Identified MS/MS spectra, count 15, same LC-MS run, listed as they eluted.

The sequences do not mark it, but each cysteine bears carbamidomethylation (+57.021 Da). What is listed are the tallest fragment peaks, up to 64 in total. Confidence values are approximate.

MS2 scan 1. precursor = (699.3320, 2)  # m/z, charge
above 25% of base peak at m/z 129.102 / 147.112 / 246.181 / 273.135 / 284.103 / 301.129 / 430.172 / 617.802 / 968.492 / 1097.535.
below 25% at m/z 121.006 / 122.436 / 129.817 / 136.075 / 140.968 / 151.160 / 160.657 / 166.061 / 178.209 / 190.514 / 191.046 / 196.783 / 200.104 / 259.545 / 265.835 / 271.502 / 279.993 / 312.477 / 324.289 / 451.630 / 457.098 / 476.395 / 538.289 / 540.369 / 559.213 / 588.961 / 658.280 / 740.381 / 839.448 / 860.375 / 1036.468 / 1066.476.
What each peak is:
| m/z | ion |
|---|---|
| 147.112 | y1 +K |
| 246.181 | y2 +V |
| 538.289 | y4 +YE |
| 740.381 | y6 +TT |
| 839.448 | y7 +V |
| 968.492 | y8 +E |
| 1097.535 | y9 +E |
| 617.802 | y10++ +H |
| 301.129 | b2 +YH |
| 430.172 | b3 +E |
| 559.213 | b4 +E |
| 658.280 | b5 +V |
| 860.375 | b7 +TT |
| 129.102 | y1-H2O |
| 273.135 | a2 |
| 136.075 | Imm-Y |
Matches:
* YHEEVTTYEVK (high, 99%)
Intensity explained: 66%
Protein: Peptidase family M3 Oligopeptidase A (Fjoh_0429, A5FMU9)
Observed mass: 1396.649 Da
Order not shown by the fragments: Y8-E9

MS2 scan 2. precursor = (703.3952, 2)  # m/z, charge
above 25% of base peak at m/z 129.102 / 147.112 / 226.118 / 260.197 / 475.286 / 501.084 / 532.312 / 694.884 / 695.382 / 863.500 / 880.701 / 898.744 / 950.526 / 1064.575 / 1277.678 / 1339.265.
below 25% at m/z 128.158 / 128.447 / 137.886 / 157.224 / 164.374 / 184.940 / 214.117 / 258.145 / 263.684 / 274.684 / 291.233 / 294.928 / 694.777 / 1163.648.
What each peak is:
| m/z | ion |
|---|---|
| 147.112 | y1 +K |
| 260.197 | y2 +L |
| 475.286 | y4 +TN |
| 532.312 | y5 +G |
| 863.500 | y8 +AFI |
| 950.526 | y9 +S |
| 1064.575 | y10 +N |
| 1163.648 | y11 +V |
| 1277.678 | y12 +N |
| 129.102 | y1-H2O |
| 226.118 | b2-NH3 |
| 694.884 | prec-NH3++ |
| 214.117 | int(NV) |
| 695.382 | prec-NH3++ M+1 |
Matches:
* KNVNSAFIGTNLK (high, 99%)
Intensity explained: 62%
Protein: Isochorismatase hydrolase (Fjoh_2530, A5FGV3)
Observed mass: 1404.776 Da
Order not shown by the fragments: A6-I8, T10-N11

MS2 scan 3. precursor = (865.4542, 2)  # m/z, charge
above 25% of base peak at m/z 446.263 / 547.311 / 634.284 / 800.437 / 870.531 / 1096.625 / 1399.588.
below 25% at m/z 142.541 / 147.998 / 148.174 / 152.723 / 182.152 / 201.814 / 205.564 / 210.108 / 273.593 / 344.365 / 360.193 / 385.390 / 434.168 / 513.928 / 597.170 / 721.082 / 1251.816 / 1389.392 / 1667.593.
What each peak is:
| m/z | ion |
|---|---|
| 446.263 | y4 |
| 547.311 | y5 +T |
| 870.531 | y8 +PII |
| 1096.625 | y10 +PE |
| 634.284 | b5 |
Matches:
* ENDKFPEPIITPTTK (fairly high, 90%)
Intensity explained: 37%
Protein: Phosphoribosylaminoimidazole-succinocarboxamide synthase (purC, A5FGB9)
Observed mass: 1728.894 Da
Order not shown by the fragments: E1-F5, P6-E7, P8-I10, P12-K15

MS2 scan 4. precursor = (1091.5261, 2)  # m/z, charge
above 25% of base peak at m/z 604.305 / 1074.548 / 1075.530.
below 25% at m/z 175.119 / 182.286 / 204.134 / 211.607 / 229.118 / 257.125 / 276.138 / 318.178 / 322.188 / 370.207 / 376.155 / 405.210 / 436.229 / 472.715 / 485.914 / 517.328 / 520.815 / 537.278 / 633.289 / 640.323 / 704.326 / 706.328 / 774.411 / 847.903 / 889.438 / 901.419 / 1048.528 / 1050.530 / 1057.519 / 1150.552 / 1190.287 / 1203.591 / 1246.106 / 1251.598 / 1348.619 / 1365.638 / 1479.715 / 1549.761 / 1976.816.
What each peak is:
| m/z | ion |
|---|---|
| 204.134 | y2 +GK |
| 318.178 | y3 +N |
| 405.210 | y4 +S |
| 604.305 | y6 +AQ |
| 774.411 | y8 +GI |
| 889.438 | y9 +D |
| 1150.552 | y11 +NF |
| 1251.598 | y12 +T |
| 1365.638 | y13 +N |
| 1549.761 | y15 +AI |
| 229.118 | b2 +DI |
| 376.155 | b3 +M[Oxidation] |
| 633.289 | b5 +KE |
| 704.326 | b6 +A |
| 1348.619 | y13-NH3 |
| 370.207 | int(GIAQ) |
Matches:
* DIM[Oxidation]KEAINTNFDGIAQSNGK (high, 99%)
Intensity explained: 35%
Protein: YD repeat protein (Fjoh_0606, A5FMC0)
Observed mass: 2181.038 Da
Order not shown by the fragments: D1-I2, K4-E5, N10-F11, G13-I14, A15-Q16, G19-K20

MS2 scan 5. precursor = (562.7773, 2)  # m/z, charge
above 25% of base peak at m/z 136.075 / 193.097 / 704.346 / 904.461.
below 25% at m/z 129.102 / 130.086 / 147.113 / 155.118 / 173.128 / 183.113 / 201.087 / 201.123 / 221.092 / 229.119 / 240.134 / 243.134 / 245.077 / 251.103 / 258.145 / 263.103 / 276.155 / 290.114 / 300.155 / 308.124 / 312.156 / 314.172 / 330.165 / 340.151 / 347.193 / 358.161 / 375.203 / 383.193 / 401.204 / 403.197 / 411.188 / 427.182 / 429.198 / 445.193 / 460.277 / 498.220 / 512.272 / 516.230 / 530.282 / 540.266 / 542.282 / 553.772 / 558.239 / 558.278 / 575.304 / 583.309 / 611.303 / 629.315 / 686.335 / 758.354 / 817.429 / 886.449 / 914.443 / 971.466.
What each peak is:
| m/z | ion |
|---|---|
| 147.113 | y1 +K |
| 276.155 | y2 +E |
| 347.193 | y3 +A |
| 460.277 | y4 +L |
| 575.304 | y5 +D |
| 704.346 | y6 +E |
| 817.429 | y7 +I |
| 904.461 | y8 +S |
| 221.092 | b2 +GY |
| 308.124 | b3 +S |
| 129.102 | y1-H2O |
| 130.086 | y1-NH3 |
| 258.145 | y2-H2O |
| 330.165 | y3-NH3 |
| 558.278 | y5-NH3 |
| 686.335 | y6-H2O |
| 886.449 | y8-H2O |
| 290.114 | b3-H2O |
| 403.197 | b4-H2O |
| 193.097 | a2 |
| 553.772 | prec-H2O++ |
| 173.128 | int(SI-CO) |
| 183.113 | int(SI-H2O) |
| 201.087 | int(AE) |
| 201.123 | int(SI) |
| 229.119 | int(DL) |
| 243.134 | int(IE) |
| 245.077 | int(ED) |
| 251.103 | int(YS) |
| 300.155 | int(DLA) |
| 314.172 | int(LAE) |
| 340.151 | int(IED-H2O) |
| 358.161 | int(IED) |
| 429.198 | int(EDLA) |
| 445.193 | int(SIED) |
| 136.075 | Imm-Y |
Matches:
* GYSIEDLAEK (high, 99%)
Intensity explained: 91%
Protein: Citrate synthase (Fjoh_0367, A5FN11)
Observed mass: 1123.540 Da
Order not shown by the fragments: G1-Y2

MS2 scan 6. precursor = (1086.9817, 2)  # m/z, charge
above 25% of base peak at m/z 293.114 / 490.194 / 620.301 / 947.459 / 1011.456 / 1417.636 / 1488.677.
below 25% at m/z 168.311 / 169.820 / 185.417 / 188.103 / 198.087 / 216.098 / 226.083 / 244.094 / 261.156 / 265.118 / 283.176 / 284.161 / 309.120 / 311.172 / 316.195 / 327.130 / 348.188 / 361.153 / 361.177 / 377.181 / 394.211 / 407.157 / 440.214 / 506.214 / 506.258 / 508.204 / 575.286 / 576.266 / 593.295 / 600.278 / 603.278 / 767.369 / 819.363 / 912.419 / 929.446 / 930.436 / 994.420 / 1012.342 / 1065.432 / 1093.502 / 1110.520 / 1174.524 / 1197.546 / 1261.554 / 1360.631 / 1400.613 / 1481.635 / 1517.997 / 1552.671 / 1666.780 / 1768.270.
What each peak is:
| m/z | ion |
|---|---|
| 261.156 | y2 +NK |
| 348.188 | y3 +S |
| 506.258 | y5 +GT |
| 620.301 | y6 +N |
| 767.369 | y7 +F |
| 1011.456 | y9 +PM[Oxidation] |
| 1174.524 | y10 +Y |
| 1261.554 | y11 +S |
| 1481.635 | y13 +GY |
| 1552.671 | y14 +A |
| 293.114 | b2 +YE |
| 407.157 | b3 +N |
| 508.204 | b4 +T |
| 912.419 | b8 |
| 947.459 | y9-CH4SO |
| 1110.520 | y10-CH4SO |
| 1417.636 | y13-CH4SO |
| 1488.677 | y14-CH4SO |
| 490.194 | b4-H2O |
| 603.278 | b5-H2O |
| 265.118 | a2 |
| 188.103 | int(NT-CO) |
| 198.087 | int(NT-H2O) |
| 216.098 | int(NT) |
| 226.083 | int(EN-H2O) |
| 244.094 | int(EN) |
Matches:
* YENTIAGYSYPM[Oxidation]FNGTSNK (high, 99%)
Intensity explained: 72%
Protein: Endonuclease I (Fjoh_4721, A5FAP8)
Observed mass: 2171.949 Da
Order not shown by the fragments: Y1-E2, G7-Y8, P11-M12, G15-T16, N18-K19

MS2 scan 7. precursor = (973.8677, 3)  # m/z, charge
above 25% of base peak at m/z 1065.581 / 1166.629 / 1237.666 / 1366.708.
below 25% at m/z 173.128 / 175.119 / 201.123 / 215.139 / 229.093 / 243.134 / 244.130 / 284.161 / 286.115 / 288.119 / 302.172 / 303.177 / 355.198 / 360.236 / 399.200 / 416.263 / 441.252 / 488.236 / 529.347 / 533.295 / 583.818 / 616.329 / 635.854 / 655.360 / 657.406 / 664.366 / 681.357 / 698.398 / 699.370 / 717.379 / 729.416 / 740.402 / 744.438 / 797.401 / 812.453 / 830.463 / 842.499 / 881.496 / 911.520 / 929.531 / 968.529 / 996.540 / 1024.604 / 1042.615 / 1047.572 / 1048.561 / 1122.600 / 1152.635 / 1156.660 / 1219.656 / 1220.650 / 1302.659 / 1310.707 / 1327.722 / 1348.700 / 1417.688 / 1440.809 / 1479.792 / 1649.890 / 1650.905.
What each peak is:
| m/z | ion |
|---|---|
| 175.119 | y1 +R |
| 303.177 | y2 +Q |
| 416.263 | y3 +I |
| 529.347 | y4 +L |
| 657.406 | y5 +Q |
| 744.438 | y6 +S |
| 881.496 | y7 +H |
| 441.252 | y7++ |
| 968.529 | y8 +S |
| 1065.581 | y9 +P |
| 533.295 | y9++ |
| 1166.629 | y10 +T |
| 583.818 | y10++ |
| 1237.666 | y11 +A |
| 1366.708 | y12 +E |
| 1479.792 | y13 +L |
| 740.402 | y13++ |
| 1649.890 | y15 +GL |
| 1152.635 | y21++ |
| 201.123 | b2 +SL |
| 302.172 | b3 +T |
| 488.236 | b5 +AD |
| 616.329 | b6 +K |
| 717.379 | b7 +T |
| 830.463 | b8 +I |
| 929.531 | b9 +V |
| 1042.615 | b10 +I |
| 1156.660 | b11 +N |
| 635.854 | b12++ +N |
| 1327.722 | b13 +G |
| 664.366 | b13++ |
| 1440.809 | b14 +L |
| 1047.572 | y9-H2O |
| 1048.561 | y9-NH3 |
| 1219.656 | y11-H2O |
| 1220.650 | y11-NH3 |
| 1348.700 | y12-H2O |
| 284.161 | b3-H2O |
| 355.198 | b4-H2O |
| 699.370 | b7-H2O |
| 812.453 | b8-H2O |
| 911.520 | b9-H2O |
| 1024.604 | b10-H2O |
| 1310.707 | b13-NH3 |
| 655.360 | b13-H2O++ |
| 173.128 | a2 |
| 215.139 | int(LT) |
| 229.093 | int(NN) |
| 243.134 | int(LE) |
| 244.130 | int(DK) |
| 286.115 | int(NNG) |
| 288.119 | int(TAD) |
| 399.200 | int(INNG) |
| 1650.905 | y15 M+1 |
Matches:
* SLTADKTIVINNGLLEATPSHSQLIQR (high, 99%)
Intensity explained: 94%
Protein: Fibronectin, type III domain protein (Fjoh_2054, A5FI78)
Observed mass: 2918.581 Da
Order not shown by the fragments: S1-L2, A4-D5

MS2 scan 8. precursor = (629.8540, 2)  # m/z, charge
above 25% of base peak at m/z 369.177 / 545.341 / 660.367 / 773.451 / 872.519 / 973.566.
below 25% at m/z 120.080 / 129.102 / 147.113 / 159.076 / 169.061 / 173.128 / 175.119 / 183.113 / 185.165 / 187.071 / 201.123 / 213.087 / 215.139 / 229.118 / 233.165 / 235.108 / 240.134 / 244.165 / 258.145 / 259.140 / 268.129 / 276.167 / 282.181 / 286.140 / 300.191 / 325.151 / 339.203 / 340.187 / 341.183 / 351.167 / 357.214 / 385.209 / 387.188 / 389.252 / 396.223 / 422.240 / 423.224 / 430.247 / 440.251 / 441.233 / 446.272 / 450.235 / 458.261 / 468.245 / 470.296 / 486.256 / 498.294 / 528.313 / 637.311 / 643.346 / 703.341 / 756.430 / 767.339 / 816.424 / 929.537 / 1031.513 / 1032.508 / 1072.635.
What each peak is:
| m/z | ion |
|---|---|
| 175.119 | y1 +R |
| 276.167 | y2 +T |
| 389.252 | y3 +I |
| 446.272 | y4 +G |
| 545.341 | y5 +V |
| 660.367 | y6 +D |
| 773.451 | y7 +I |
| 872.519 | y8 +V |
| 973.566 | y9 +T |
| 1072.635 | y10 +V |
| 187.071 | b2 +EG |
| 286.140 | b3 +V |
| 387.188 | b4 +T |
| 486.256 | b5 +V |
| 259.140 | y2-NH3 |
| 528.313 | y5-NH3 |
| 643.346 | y6-NH3 |
| 756.430 | y7-NH3 |
| 169.061 | b2-H2O |
| 268.129 | b3-H2O |
| 369.177 | b4-H2O |
| 468.245 | b5-H2O |
| 159.076 | a2 |
| 258.145 | a3 |
| 458.261 | a5 |
| 173.128 | int(VT-CO) |
| 183.113 | int(VT-H2O) |
| 201.123 | int(VT) |
| 215.139 | int(IT) |
| 229.118 | int(ID) |
| 282.181 | int(VTV-H2O) |
| 300.191 | int(VTV) |
| 357.214 | int(GVTV) |
| 385.209 | int(IDVG) |
Matches:
* EGVTVIDVGITR (high, 99%)
Intensity explained: 82%
Protein: Bifunctional protein FolD (folD, A5FNE3)
Observed mass: 1257.693 Da
Order not shown by the fragments: E1-G2

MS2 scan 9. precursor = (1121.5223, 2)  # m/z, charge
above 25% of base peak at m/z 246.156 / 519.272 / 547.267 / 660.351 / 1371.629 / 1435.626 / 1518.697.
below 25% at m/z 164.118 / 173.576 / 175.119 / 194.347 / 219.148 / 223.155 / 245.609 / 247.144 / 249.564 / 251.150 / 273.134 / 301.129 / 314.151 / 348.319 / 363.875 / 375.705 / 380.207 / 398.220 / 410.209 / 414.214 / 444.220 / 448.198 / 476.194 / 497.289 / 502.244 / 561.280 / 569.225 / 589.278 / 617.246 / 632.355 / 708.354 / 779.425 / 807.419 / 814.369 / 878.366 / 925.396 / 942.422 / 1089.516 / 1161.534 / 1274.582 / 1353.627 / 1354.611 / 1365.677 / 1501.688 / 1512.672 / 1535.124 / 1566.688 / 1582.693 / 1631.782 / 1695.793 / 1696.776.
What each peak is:
| m/z | ion |
|---|---|
| 175.119 | y1 +R |
| 246.156 | y2 +A |
| 878.366 | y8 |
| 1435.626 | y13 |
| 1582.693 | y14 +F |
| 1695.793 | y15 +L |
| 247.144 | b2 +VF |
| 410.209 | b3 +Y |
| 547.267 | b4 +H |
| 660.351 | b5 +L |
| 807.419 | b6 +F |
| 444.220 | y4-CH4SO |
| 814.369 | y8-CH4SO |
| 942.422 | y9-CH4SO |
| 1274.582 | y12-CH4SO |
| 1371.629 | y13-CH4SO |
| 1518.697 | y14-CH4SO |
| 1631.782 | y15-CH4SO |
| 219.148 | a2 |
| 519.272 | a4 |
| 632.355 | a5 |
| 779.425 | a6 |
| 398.220 | int(HLF) |
| 414.214 | int(YHL) |
| 448.198 | int(FYH) |
| 561.280 | int(FYHL) |
Matches:
* VFYHLFPNAFQPGSEM[Oxidation]DAR (fairly high, 90%)
Intensity explained: 76%
Protein: Peptidase family M1, membrane alanine aminopeptidase (Fjoh_1191, A5FKP8)
Observed mass: 2241.030 Da
Order not shown by the fragments: V1-F2, P7-Q11, P12-D17

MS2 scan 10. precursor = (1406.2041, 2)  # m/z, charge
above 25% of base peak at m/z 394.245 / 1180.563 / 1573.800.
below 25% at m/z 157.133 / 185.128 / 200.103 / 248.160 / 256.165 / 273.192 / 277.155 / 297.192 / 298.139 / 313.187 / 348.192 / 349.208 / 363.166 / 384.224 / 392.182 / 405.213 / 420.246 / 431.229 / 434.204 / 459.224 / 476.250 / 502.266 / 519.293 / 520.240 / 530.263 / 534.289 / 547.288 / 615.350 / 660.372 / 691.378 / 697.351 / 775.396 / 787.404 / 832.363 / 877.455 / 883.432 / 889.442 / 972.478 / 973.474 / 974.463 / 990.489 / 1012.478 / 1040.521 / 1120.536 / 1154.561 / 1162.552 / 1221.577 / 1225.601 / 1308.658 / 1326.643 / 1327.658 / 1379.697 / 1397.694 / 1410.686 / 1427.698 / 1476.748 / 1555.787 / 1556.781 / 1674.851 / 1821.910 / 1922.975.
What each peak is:
| m/z | ion |
|---|---|
| 248.160 | y2 +TK |
| 349.208 | y3 +T |
| 420.246 | y4 +A |
| 534.289 | y5 +N |
| 697.351 | y6 +Y |
| 883.432 | y7 +W |
| 1012.478 | y8 +E |
| 1180.563 | y10 +PA |
| 1308.658 | y11 +K |
| 1379.697 | y12 +A |
| 1476.748 | y13 +P |
| 1573.800 | y14 +P |
| 787.404 | y14++ |
| 1674.851 | y15 +T |
| 1821.910 | y16 +F |
| 1922.975 | y17 +T |
| 185.128 | b2 +AL |
| 256.165 | b3 +A |
| 384.224 | b4 +Q |
| 547.288 | b5 +Y |
| 660.372 | b6 +L |
| 775.396 | b7 +D |
| 889.442 | b8 +N |
| 990.489 | b9 +T |
| 1162.552 | y10-H2O |
| 1555.787 | y14-H2O |
| 1556.781 | y14-NH3 |
| 530.263 | b5-NH3 |
| 972.478 | b9-H2O |
| 1120.536 | b10-NH3 |
| 1221.577 | b11-NH3 |
| 157.133 | a2 |
| 519.293 | a5 |
| 1397.694 | prec-NH3++ |
| 200.103 | int(AQ) |
| 277.155 | int(YL) |
| 297.192 | int(PAK) |
| 298.139 | int(PAE) |
| 313.187 | int(LAQ) |
| 363.166 | int(AQY) |
| 392.182 | int(YLD) |
| 394.245 | int(PPAK) |
| 405.213 | int(QYL) |
| 476.250 | int(LAQY) |
| 520.240 | int(QYLD) |
| 973.474 | b9-H2O M+1 |
Matches:
* ALAQYLDNTFTPPAKPAEWYNATTK (high, 99%)
Intensity explained: 82%
Protein: Hypothetical lipoprotein (Fjoh_3180, A5FF18)
Observed mass: 2810.394 Da
Order not shown by the fragments: A1-L2, P16-A17, T24-K25

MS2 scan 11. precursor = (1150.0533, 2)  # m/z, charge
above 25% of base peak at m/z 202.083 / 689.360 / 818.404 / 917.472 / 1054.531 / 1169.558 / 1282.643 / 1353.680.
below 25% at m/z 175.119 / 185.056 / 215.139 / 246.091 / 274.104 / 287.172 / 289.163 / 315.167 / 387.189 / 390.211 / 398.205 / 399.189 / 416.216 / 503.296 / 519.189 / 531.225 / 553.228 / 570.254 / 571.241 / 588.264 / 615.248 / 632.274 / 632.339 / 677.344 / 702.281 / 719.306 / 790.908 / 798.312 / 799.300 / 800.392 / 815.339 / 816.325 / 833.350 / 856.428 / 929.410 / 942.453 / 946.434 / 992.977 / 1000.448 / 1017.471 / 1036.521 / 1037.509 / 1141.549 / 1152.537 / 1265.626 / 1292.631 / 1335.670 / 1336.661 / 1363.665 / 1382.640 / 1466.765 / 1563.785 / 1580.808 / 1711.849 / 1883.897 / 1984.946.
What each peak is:
| m/z | ion |
|---|---|
| 175.119 | y1 +R |
| 289.163 | y2 +N |
| 390.211 | y3 +T |
| 503.296 | y4 +L |
| 632.339 | y5 +E |
| 689.360 | y6 +G |
| 818.404 | y7 +E |
| 917.472 | y8 +V |
| 1054.531 | y9 +H |
| 1169.558 | y10 +D |
| 1282.643 | y11 +I |
| 1353.680 | y12 +A |
| 677.344 | y12++ |
| 1466.765 | y13 +I |
| 1580.808 | y14 +N |
| 790.908 | y14++ |
| 1711.849 | y15 +M |
| 856.428 | y15++ |
| 1883.897 | y17 +GD |
| 942.453 | y17++ |
| 1984.946 | y18 +T |
| 992.977 | y18++ |
| 202.083 | b2 +SN |
| 315.167 | b3 +I |
| 416.216 | b4 +T |
| 588.264 | b6 +GD |
| 719.306 | b7 +M |
| 833.350 | b8 +N |
| 946.434 | b9 +I |
| 1017.471 | b10 +A |
| 1382.640 | b13 +IDH |
| 800.392 | y7-H2O |
| 1036.521 | y9-H2O |
| 1037.509 | y9-NH3 |
| 1152.537 | y10-NH3 |
| 1265.626 | y11-NH3 |
| 1335.670 | y12-H2O |
| 1336.661 | y12-NH3 |
| 1563.785 | y14-NH3 |
| 185.056 | b2-NH3 |
| 398.205 | b4-H2O |
| 399.189 | b4-NH3 |
| 570.254 | b6-H2O |
| 571.241 | b6-NH3 |
| 702.281 | b7-NH3 |
| 815.339 | b8-H2O |
| 816.325 | b8-NH3 |
| 929.410 | b9-NH3 |
| 1000.448 | b10-NH3 |
| 287.172 | a3 |
| 1141.549 | prec-NH3++ |
| 215.139 | int(IT) |
| 246.091 | int(MN) |
| 274.104 | int(TGD) |
| 387.189 | int(ITGD) |
Matches:
* SNITGDMNIAIDHVEGELTNR (high, 99%)
Intensity explained: 94%
Protein: T9SS type A sorting domain-containing protein (Fjoh_3108, A5FF99)
Observed mass: 2298.092 Da
Order not shown by the fragments: S1-N2, G5-D6

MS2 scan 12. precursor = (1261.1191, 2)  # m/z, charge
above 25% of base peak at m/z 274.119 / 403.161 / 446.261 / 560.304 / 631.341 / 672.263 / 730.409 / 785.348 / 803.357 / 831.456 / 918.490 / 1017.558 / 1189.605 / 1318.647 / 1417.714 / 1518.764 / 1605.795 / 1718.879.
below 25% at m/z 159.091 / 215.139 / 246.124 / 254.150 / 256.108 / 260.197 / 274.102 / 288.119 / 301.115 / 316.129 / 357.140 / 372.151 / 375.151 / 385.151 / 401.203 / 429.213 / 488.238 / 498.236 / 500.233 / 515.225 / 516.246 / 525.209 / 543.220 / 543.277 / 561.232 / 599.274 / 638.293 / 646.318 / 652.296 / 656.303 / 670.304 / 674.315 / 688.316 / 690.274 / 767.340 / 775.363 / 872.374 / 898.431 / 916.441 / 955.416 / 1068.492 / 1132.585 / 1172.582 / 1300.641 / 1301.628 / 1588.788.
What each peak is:
| m/z | ion |
|---|---|
| 260.197 | y2 +LK |
| 446.261 | y4 +GE |
| 560.304 | y5 +N |
| 631.341 | y6 +A |
| 730.409 | y7 +V |
| 831.456 | y8 +T |
| 918.490 | y9 +S |
| 1017.558 | y10 +V |
| 1132.585 | y11 +D |
| 1189.605 | y12 +G |
| 1318.647 | y13 +E |
| 1417.714 | y14 +V |
| 1518.764 | y15 +T |
| 1605.795 | y16 +S |
| 1718.879 | y17 +L |
| 215.139 | b2 +IT |
| 401.203 | b4 +GE |
| 488.238 | b5 +S |
| 674.315 | b6 +W |
| 803.357 | b7 +E |
| 916.441 | b8 +L |
| 543.277 | y5-NH3 |
| 1172.582 | y12-NH3 |
| 1300.641 | y13-H2O |
| 1301.628 | y13-NH3 |
| 254.150 | b3-H2O |
| 656.303 | b6-H2O |
| 785.348 | b7-H2O |
| 898.431 | b8-H2O |
| 646.318 | a6 |
| 775.363 | a7 |
| 246.124 | int(SW-CO) |
| 256.108 | int(SW-H2O) |
| 274.102 | int(GES) |
| 274.119 | int(SW) |
| 288.119 | int(TGE) |
| 301.115 | int(NGE) |
| 316.129 | int(WE) |
| 372.151 | int(ANGE) |
| 375.151 | int(TGES) |
| 385.151 | int(ESW-H2O) |
| 403.161 | int(ESW) |
| 429.213 | int(WEL) |
| 516.246 | int(SWEL) |
| 159.091 | Imm-W |
Matches:
* ITGESWELSTVEGDVSTVANGELK (high, 99%)
Intensity explained: 85%
Protein: Phosphohexomutase (Fjoh_0266, A5FNC2)
Observed mass: 2520.224 Da
Order not shown by the fragments: I1-T2, G3-E4, G21-E22, L23-K24

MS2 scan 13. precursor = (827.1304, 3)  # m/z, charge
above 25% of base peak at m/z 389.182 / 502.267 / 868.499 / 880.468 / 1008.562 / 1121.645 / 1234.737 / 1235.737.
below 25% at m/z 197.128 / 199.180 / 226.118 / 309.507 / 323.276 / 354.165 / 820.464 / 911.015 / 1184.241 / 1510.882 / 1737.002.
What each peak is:
| m/z | ion |
|---|---|
| 880.468 | y8 |
| 1008.562 | y9 +K |
| 1121.645 | y10 +L |
| 1234.737 | y11 +I |
| 1510.882 | y13 +YI |
| 868.499 | y15++ +PQ |
| 199.180 | a2 |
| 226.118 | int(PQ) |
| 389.182 | int(PQY) |
| 502.267 | int(PQYI) |
| 1235.737 | y11 M+1 |
Matches:
* LLQEIM[Oxidation]PQYIILKPSFIGGFR (fairly high, 90%)
Intensity explained: 76%
Protein: Mandelate racemase/muconate lactonizing enzyme, C-terminal domain protein (Fjoh_2788, A5FG57)
Observed mass: 2478.369 Da
Order not shown by the fragments: L1-M6, P7-Q8, Y9-I10, P14-R21

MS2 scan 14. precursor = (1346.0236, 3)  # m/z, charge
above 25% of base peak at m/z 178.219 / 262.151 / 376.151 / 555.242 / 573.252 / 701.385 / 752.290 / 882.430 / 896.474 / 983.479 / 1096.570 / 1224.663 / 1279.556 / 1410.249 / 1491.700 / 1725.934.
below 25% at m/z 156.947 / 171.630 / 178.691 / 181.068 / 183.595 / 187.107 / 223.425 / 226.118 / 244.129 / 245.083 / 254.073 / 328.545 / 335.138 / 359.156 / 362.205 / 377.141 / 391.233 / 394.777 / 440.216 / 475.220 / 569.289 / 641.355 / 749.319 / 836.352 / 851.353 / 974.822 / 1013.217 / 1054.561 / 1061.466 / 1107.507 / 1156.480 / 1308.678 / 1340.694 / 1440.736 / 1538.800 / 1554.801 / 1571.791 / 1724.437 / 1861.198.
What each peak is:
| m/z | ion |
|---|---|
| 262.151 | y2 +SR |
| 882.430 | y7 |
| 983.479 | y8 +T |
| 1096.570 | y9 +L |
| 1224.663 | y10 +K |
| 1440.736 | y12 +TD |
| 1054.561 | y19++ |
| 573.252 | b5 |
| 896.474 | b8 +PLL |
| 244.129 | y4-NH3++ |
| 440.216 | b4-H2O |
| 555.242 | b5-H2O |
| 1340.694 | b26-NH3++ |
| 187.107 | a2 |
| 359.156 | int(DKD) |
Matches:
* DVDKDPLLGSNPAVVFNM[Oxidation]PLSSGLLTDKLTTNYLESR (fairly high, 90%)
Intensity explained: 38%
Protein: LVIVD repeat protein (Fjoh_2960, A5FFN4)
Observed mass: 4035.049 Da
Order not shown by the fragments: D1-D5, P6-L8, G9-M18, P19-L25, T26-D27, T31-E35, S36-R37

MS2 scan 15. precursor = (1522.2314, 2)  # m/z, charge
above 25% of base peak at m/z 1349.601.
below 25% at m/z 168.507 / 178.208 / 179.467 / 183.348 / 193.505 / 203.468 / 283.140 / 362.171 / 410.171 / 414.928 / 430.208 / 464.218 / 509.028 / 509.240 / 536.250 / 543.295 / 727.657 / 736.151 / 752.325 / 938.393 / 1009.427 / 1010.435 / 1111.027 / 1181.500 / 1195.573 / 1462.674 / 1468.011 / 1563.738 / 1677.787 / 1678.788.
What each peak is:
| m/z | ion |
|---|---|
| 536.250 | y4 |
| 752.325 | y6 +TD |
| 938.393 | y8 +AD |
| 1009.427 | y9 +A |
| 1349.601 | y13 |
| 1462.674 | y14 +L |
| 1563.738 | y15 +T |
| 1677.787 | y16 +N |
| 362.171 | b3 +VFD |
| 509.240 | b4 +F |
| 283.140 | int(PGQ) |
| 410.171 | int(FDF) |
| 430.208 | int(PGQF) |
| 543.295 | int(PGQFI) |
| 1010.435 | y9 M+1 |
| 1678.788 | y16 M+1 |
Matches:
* VFDFFPAPGQFINTLPAATAADTDETMR (fairly high, 90%)
Intensity explained: 74%
Protein: PKD domain containing protein (Fjoh_1873, A5FIR6)
Observed mass: 3042.448 Da
Order not shown by the fragments: V1-D3, F5-I12, P16-T19, A21-D22, T23-D24, E25-R28

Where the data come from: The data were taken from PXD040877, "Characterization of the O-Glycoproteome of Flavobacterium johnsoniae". Source species: Flavobacterium johnsoniae UW101. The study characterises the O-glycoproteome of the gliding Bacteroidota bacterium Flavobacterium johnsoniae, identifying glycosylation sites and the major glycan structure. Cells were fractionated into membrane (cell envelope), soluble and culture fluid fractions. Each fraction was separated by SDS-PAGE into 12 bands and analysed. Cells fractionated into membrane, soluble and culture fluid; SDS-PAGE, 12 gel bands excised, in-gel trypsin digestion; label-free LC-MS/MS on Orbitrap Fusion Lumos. The protein sample was treated with trypsin for digestion. For these measurements the instrument was Orbitrap Fusion Lumos.